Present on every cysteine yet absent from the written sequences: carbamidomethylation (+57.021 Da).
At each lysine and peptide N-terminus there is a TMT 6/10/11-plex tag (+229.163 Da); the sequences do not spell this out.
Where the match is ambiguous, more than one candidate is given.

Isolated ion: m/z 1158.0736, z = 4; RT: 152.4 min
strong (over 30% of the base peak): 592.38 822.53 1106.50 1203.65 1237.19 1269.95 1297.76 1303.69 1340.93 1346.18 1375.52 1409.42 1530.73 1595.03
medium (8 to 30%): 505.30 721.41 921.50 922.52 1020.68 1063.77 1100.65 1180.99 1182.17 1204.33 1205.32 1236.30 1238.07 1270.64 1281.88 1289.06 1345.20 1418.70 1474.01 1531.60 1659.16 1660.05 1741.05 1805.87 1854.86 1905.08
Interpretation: Q[Deamidated]EETAVLEEDSADWEKELQQELQEYEVVTESEK - outside chance, 35%; alternatively QEETAVLEEDSADWEKELQQ[Deamidated]ELQEYEVVTESEK - outside chance, 25%; alternatively QEETAVLEEDSADWEKELQ[Deamidated]QELQEYEVVTESEK - outside chance, 10%; alternatively QEETAVLEEDSADWEKELQQELQ[Deamidated]EYEVVTESEK - outside chance, 10%; alternatively another sequence or form - outside chance, 20%
Too few site-determining ions to place the modification firmly.
Precursor neutral mass: 4628.265 Da
Ions assigned for the leading candidate: 505.30 is y2, 592.38 is y3, 721.41 is y4, 822.53 is y5, 921.50 is y6, 922.52 is y6 13C, 1020.68 is y7, 1281.88 is b18^2, 1409.42 is b20^2, 1474.01 is b21^2, 1530.73 is b22^2, 1595.03 is b23^2, 1659.16 is b24^2, 1741.05 is b25^2, 1854.86 is b27^2

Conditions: Taxonomy: Homo sapiens. Digested with trypsin. Fragment spectra were generated by CID and measured on Orbitrap Fusion Lumos. Low-resolution MS/MS; allow 0.5 m/z on fragment masses.